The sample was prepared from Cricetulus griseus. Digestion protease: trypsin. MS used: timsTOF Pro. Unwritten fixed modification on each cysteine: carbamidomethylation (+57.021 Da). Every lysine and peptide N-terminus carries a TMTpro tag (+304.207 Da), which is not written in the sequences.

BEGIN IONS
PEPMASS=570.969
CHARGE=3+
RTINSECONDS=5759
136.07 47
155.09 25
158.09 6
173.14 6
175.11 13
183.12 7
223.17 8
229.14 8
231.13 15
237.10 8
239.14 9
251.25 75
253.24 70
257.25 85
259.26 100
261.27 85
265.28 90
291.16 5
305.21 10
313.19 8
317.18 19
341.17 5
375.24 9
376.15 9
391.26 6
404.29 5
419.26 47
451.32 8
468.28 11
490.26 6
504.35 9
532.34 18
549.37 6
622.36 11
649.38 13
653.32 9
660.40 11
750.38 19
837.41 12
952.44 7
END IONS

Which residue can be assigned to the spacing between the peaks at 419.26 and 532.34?
Here the gap is 113.08, a match for leucine or isoleucine (L/I) with its residue mass of 113.08.

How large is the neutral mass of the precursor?
By the relation M = (m/z − 1.00728) × 3, M is 1709.885 Da.

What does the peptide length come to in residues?
12 residues.

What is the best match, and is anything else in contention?
NIQVDSPYDISR (firm)

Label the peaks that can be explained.
419.26: b1 | 136.07: imm. Y | 750.38: y6 | 532.34: b2 | 837.41: y7 | 660.40: b3 | 376.15: PYD internal | 375.24: y3 | 653.32: y5 | 504.35: a2 | 952.44: y8 | 158.09: y1-NH3 | 391.26: a1 | 490.26: y4

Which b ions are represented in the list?
b1, b2 and b3.

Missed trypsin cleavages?
It has none.

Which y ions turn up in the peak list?
y3, y4, y5, y6, y7 and y8.

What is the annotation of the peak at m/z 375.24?
mz=375.24; ion=y3; description=the last 3 residues (ISR), charge 1+